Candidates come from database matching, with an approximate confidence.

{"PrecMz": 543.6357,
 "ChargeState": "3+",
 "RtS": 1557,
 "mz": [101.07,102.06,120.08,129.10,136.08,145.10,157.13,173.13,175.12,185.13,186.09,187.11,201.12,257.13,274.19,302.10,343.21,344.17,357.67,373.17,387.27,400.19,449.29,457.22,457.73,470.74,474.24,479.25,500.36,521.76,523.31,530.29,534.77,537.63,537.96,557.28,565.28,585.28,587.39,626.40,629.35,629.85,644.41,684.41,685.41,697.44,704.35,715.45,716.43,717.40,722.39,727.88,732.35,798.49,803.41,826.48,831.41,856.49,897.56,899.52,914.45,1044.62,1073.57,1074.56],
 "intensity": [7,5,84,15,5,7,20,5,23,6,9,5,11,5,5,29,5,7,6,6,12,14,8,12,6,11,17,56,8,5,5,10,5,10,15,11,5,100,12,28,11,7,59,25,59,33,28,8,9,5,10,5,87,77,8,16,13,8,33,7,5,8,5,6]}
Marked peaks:
* 101.07 = immonium Q
* 120.08 = immonium F
* 173.13 = int. SI-CO
* 175.12 = y1
* 186.09 = int. GQ
* 201.12 = int. SI
* 274.19 = y2
* 357.67 = b6-H2O^2
* 387.27 = y3
* 400.19 = b3
* 449.29 = y9^2
* 457.22 = b4
* 457.73 = b8^2
* 500.36 = y4
* 521.76 = b10^2
* 537.63 = parent-H2O^3
* 537.96 = parent-NH3^3
* 557.28 = a5
* 565.28 = b11^2
* 585.28 = b5
* 587.39 = y5
* 626.40 = y6-H2O
* 644.41 = y6
* 697.44 = y7-H2O
* 704.35 = a6
* 715.45 = y7
* 732.35 = b6
* 798.49 = y8
* 831.41 = b7
* 897.56 = y9
* 914.45 = b8
* 1044.62 = y10
Sequences that fit:
* RQDGQFVT(-18.01)AGSILVR: 90%
Modifications: dehydration on T8; Share of listed intensity explained: 65%; Neutral mass: 1627.885 Da

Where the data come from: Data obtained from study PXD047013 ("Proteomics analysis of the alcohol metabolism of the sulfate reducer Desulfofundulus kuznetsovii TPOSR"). This one is from Desulfofundulus sp. TPOSR. The sample: strain: TPOSR (DSM 110707); genome: GCF_011393055.1; material: cells; treatment: lactate (20 mM) as electron donor; time: mid-exponential phase. Protein cleavage by trypsin. How were the spectra acquired? On Orbitrap Exploris 480, using HCD.